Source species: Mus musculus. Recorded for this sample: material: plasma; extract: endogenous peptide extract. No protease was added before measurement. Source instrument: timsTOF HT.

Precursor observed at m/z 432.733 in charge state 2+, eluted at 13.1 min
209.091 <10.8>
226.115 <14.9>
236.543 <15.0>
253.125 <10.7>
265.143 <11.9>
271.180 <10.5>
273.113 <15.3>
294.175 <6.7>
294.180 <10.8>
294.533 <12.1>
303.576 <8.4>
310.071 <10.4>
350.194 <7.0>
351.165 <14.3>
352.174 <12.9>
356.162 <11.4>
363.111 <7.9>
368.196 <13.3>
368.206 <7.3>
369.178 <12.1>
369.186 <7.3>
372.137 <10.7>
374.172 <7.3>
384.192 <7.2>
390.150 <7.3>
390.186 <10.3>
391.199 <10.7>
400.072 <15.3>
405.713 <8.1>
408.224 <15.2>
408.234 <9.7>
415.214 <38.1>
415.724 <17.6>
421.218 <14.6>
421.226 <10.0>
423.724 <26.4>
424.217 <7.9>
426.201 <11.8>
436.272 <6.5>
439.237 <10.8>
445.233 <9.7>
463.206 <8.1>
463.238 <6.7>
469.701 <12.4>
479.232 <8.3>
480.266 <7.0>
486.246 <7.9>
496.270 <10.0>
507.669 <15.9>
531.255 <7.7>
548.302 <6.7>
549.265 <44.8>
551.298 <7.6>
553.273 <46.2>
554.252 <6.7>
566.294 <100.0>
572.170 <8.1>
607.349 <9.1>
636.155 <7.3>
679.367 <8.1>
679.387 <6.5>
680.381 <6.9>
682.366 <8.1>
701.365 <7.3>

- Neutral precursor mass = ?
  The expression (m/z − 1.00728) × 2 evaluates to 863.451 Da.

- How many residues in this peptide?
  Residues: 8.

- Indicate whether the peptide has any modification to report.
  No, none to report.

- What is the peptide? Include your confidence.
  QGISANKF (confidence 0.99)

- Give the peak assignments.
  271.18 = a3, 294.18 = y2, 350.19 = b7^2, 368.20 = b4-H2O, 369.18 = b4-NH3, 391.20 = y3-NH3, 408.22 = y3, 423.72 = p-H2O^2, 424.22 = p-NH3^2, 549.27 = y5-NH3, 553.27 = b6-H2O, 566.29 = y5

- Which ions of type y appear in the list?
  y2, y3 and y5.

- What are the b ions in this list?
  b7.

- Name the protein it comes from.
  Nuclear pore complex protein Nup93 (Nup93, Q8BJ71), residues 677 to 684.